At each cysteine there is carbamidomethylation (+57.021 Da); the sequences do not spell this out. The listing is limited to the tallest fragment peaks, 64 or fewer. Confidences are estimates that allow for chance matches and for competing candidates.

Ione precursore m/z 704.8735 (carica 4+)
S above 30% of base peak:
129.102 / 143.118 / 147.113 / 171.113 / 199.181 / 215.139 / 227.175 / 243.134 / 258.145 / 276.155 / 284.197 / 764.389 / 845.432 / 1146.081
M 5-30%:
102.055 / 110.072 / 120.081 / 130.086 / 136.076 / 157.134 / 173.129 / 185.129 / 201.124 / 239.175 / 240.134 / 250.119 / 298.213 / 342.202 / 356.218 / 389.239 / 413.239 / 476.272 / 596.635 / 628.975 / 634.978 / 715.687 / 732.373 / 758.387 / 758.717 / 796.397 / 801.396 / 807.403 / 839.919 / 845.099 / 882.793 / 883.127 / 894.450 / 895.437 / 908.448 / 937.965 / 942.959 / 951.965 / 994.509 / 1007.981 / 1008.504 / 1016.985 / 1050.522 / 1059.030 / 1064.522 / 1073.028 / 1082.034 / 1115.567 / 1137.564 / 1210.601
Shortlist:
- VAIIEPGGFRTNVSNYERLSHSIEK | fairly confident, 90%
Chemical formula: C124H198N36O39 | Theoretical neutral mass: 2815.4617 Da | Share of listed intensity explained: 74% | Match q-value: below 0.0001 | Source protein: Retinol dehydrogenase 7 (Rdh7, O88451) | Organism: Mus musculus | Neutral mass: 2815.465 Da | Residues the ladder does not order: V1-A2, P6-H21
Peak identities: [(102.055, "immonium E"), (110.072, "immonium H"), (120.081, "immonium F"), (129.102, "y1-H2O"), (130.086, "y1-NH3"), (136.076, "immonium Y"), (143.118, "a2"), (147.113, "y1"), (157.134, "int. AI-CO"), (171.113, "b2"), (173.129, "int. LS-CO"), (185.129, "int. AI"), (199.181, "int. II-CO"), (201.124, "int. LS"), (215.139, "int. IE-CO"), (227.175, "int. II"), (243.134, "int. IE"), (258.145, "y2-H2O"), (276.155, "y2"), (284.197, "b3"), (298.213, "int. AII"), (356.218, "int. IIE"), (389.239, "y3"), (476.272, "y4"), (764.389, "y20 3+"), (807.403, "y21 3+"), (845.099, "y22 3+"), (845.432, "y22 3+ M+1"), (882.793, "y23 3+"), (883.127, "y23 3+ M+1"), (1137.564, "y20-NH3 2+"), (1146.081, "y20 2+"), (1210.601, "y21 2+")]

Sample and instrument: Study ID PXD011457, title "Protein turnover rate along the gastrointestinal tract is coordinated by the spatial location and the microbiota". This one is from Mus musculus. Conditions of this sample: fraction: SAX fraction pH 3. Proteins were digested with trypsin. Method used for fragmentation: HCD.